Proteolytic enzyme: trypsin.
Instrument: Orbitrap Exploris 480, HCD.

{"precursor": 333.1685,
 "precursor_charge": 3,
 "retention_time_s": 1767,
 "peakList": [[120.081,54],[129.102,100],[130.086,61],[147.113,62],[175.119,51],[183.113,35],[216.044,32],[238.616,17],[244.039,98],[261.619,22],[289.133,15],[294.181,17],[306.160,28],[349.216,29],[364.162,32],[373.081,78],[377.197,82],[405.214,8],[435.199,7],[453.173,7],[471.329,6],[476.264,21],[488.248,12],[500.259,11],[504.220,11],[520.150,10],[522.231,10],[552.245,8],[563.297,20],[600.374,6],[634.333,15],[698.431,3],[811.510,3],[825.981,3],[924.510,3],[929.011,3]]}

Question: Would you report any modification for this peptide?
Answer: Modifications to report: none.

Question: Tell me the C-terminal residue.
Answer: Arginine, symbol R.

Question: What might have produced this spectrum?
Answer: PEHASVAMR, secure, 99%

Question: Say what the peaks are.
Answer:
175.119,y1
261.619,b5^2
289.133,y2-NH3
306.160,y2
364.162,b3
377.197,y3
435.199,b4
476.264,y4
504.220,b5-H2O
522.231,b5
563.297,y5
634.333,y6

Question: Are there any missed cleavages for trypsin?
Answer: No site was missed.

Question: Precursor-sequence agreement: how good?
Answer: The calculated m/z equals 333.1676; accordingly, the error equals +2.6 ppm.

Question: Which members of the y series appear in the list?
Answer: y1, y2, y3, y4, y5 and y6.